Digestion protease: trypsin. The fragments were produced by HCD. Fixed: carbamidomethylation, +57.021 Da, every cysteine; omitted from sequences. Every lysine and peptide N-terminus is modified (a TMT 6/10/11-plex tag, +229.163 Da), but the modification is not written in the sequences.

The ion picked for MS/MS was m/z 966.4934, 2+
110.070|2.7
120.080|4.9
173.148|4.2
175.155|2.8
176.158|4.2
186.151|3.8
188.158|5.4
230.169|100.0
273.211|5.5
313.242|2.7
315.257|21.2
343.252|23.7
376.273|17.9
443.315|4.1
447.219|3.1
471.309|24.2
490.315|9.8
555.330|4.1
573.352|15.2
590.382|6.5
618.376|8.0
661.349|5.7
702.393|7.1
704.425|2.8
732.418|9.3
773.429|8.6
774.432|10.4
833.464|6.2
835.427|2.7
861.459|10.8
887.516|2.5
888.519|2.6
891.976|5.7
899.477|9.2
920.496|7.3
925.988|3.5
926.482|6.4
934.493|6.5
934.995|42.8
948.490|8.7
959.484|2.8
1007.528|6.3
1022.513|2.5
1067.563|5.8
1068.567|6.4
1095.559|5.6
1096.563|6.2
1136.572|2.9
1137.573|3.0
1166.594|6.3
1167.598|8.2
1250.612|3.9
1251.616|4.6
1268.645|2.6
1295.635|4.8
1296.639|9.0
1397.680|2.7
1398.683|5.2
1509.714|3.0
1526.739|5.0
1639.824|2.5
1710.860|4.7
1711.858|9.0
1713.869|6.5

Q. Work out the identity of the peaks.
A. 376.273 y(1) +K; 490.315 y(2) +N; 343.252 b(1) +I; 471.309 b(2) +Q; 618.376 b(3) +F; 732.418 b(4) +N; 861.459 b(5) +E; 948.490 b(6) +S; 1095.559 b(7) +F; 1166.594 b(8) +A; 1295.635 b(9) +E; 573.352 y(3)-64; 702.393 y(4)-64; 773.429 y(5)-64; 1007.528 y(7)-64; 1136.572 y(8)-64; 1250.612 y(9)-64; 1397.680 y(10)-64; 315.257 a(1); 443.315 a(2); 590.382 a(3); 704.425 a(4); 833.464 a(5); 920.496 a(6); 1067.563 a(7); 934.493 prec-64^2; 120.080 imm F; 230.169 whole tag; 1068.567 a(7) M+1; 1096.563 b(7) M+1; 1137.573 y(8)-64 M+1; 1167.598 b(8) M+1; 1251.616 y(9)-64 M+1

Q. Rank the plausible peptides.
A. IQFNESFAEM(+15.99)NK
Probability: 99%
Alternatives: none

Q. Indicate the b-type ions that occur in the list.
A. b1, b2, b3, b4, b5, b6, b7, b8 and b9.

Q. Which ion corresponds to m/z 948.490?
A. m/z 948.490 is due to b(6), that is, the first 6 residues (IQFNES), charge 1+.